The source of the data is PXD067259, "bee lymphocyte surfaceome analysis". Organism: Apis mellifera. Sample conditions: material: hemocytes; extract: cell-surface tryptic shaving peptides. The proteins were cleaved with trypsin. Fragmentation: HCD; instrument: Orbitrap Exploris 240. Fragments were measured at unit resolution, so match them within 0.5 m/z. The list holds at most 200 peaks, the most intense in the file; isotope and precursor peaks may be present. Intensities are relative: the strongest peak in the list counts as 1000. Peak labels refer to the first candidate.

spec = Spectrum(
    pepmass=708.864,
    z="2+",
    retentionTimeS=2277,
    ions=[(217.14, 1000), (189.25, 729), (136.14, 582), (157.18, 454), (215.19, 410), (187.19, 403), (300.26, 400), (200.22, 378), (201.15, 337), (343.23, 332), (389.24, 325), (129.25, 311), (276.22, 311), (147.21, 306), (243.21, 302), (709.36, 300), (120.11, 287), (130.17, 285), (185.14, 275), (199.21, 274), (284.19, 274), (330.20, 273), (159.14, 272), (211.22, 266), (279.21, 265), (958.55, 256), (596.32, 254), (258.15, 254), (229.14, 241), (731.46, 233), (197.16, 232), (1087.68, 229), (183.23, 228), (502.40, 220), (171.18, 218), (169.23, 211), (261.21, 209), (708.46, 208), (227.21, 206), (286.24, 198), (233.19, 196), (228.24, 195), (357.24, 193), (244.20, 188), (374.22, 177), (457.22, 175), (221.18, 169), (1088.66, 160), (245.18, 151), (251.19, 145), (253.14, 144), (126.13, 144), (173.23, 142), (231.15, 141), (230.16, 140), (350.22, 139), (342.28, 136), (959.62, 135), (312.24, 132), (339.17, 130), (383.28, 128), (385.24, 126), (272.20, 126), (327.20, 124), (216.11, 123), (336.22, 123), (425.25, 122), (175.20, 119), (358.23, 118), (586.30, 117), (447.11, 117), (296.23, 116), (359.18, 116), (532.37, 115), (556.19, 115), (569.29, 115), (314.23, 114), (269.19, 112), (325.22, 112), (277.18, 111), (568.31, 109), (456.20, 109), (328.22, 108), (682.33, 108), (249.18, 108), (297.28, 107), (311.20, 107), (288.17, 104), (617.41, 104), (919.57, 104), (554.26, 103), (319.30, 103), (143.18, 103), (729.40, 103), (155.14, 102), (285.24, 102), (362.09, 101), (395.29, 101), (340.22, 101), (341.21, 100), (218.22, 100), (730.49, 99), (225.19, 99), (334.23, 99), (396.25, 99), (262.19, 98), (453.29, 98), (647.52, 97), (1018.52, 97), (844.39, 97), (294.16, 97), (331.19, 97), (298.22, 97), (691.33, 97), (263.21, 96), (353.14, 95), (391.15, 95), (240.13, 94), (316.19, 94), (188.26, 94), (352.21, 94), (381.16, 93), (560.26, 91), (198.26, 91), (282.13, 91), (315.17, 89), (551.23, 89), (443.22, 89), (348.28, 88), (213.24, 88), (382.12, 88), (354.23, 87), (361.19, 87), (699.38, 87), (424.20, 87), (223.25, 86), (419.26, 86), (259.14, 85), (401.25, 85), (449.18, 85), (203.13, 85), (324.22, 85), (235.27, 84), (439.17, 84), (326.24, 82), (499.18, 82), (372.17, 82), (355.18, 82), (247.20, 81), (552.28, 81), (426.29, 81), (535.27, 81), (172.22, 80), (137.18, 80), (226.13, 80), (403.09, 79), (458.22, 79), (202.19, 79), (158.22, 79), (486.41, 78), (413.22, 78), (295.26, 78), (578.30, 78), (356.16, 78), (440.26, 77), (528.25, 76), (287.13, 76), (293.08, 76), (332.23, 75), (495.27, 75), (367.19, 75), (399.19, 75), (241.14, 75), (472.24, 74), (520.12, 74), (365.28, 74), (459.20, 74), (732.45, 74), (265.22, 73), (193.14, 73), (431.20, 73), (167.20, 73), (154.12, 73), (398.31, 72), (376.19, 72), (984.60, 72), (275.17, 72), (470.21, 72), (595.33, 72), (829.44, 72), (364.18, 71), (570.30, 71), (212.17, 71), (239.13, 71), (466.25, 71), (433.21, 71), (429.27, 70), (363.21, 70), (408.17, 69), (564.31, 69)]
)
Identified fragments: b2 (217.14) | a2 (189.25) | y3 (389.24) | y1-H2O (129.25) | y2 (276.22) | y1 (147.21) | b3 (330.20) | y8 (958.55) | y6 (731.46) | y9 (1087.68) | y4 (502.40) | y9 M+1 (1088.66) | y8 M+1 (959.62) | b3-H2O (312.24) | y5 (617.41) | y6 M+1 (732.45) | a4 (431.20)
Best match: SELENLNDILEK (confidence 0.99)
Bonds covered: 9 of 11
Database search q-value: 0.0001
Taxon: Apis mellifera
Precursor neutral mass: 1415.713 Da